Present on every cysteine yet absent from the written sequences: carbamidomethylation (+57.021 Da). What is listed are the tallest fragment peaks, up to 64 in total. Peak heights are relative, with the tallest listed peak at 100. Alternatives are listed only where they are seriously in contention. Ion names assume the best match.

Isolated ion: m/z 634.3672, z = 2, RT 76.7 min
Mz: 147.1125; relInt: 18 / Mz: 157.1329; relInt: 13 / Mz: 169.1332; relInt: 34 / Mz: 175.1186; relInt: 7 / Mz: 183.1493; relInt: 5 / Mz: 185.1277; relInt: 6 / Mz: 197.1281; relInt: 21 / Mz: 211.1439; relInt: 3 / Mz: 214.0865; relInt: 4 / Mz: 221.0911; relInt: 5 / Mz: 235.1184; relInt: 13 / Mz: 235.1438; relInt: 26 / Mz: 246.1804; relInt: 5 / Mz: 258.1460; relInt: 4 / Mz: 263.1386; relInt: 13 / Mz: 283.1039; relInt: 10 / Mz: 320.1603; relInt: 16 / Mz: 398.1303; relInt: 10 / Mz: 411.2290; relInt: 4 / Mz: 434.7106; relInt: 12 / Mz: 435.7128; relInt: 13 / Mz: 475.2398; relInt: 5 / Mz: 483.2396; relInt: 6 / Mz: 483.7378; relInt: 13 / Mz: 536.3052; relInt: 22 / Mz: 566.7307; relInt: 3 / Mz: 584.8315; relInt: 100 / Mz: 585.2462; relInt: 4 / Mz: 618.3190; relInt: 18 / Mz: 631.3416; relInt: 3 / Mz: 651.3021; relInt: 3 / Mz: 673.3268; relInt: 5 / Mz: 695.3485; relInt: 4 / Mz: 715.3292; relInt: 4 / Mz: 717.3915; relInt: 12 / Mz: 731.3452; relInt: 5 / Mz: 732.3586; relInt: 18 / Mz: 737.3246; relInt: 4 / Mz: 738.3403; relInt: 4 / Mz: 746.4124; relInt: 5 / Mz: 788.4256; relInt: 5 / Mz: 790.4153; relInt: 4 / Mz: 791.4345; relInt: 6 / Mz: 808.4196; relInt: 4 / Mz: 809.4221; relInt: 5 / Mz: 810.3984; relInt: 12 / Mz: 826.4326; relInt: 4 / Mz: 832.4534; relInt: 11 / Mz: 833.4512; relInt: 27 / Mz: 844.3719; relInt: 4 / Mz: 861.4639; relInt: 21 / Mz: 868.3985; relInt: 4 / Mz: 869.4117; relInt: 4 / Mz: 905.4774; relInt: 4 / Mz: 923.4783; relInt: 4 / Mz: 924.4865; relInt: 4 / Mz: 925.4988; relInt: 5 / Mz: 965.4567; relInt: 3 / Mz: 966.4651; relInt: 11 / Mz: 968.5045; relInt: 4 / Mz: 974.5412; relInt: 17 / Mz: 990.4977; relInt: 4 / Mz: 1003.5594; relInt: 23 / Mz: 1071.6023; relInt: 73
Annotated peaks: y1 +K at 147.1125; y2 +V at 246.1804; y8 at 861.4639; y9 +L at 974.5412; y10 +P at 1071.6023; y10++ at 536.3052; y11++ +P at 584.8315; b2 +VP at 197.1281; b7-H2O at 717.3915; a2 at 169.1332; int LA-CO at 157.1329; int PL-CO at 183.1493; int LA at 185.1277; int PL at 211.1439
Potential peptides:
#1 VPPLAEQSSIVK [99%]
PTMs: none
Calculated mass: 1266.7184 Da
Error: +1.2 ppm
Share of listed intensity explained: 47%
Bonds covered: 6 of 11
Organism: Bdellovibrio bacteriovorus
Stretches of unproven order: A5-I10

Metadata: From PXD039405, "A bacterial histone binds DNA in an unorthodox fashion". Peptides were produced with trypsin as the protease. Fragmentation mode: HCD.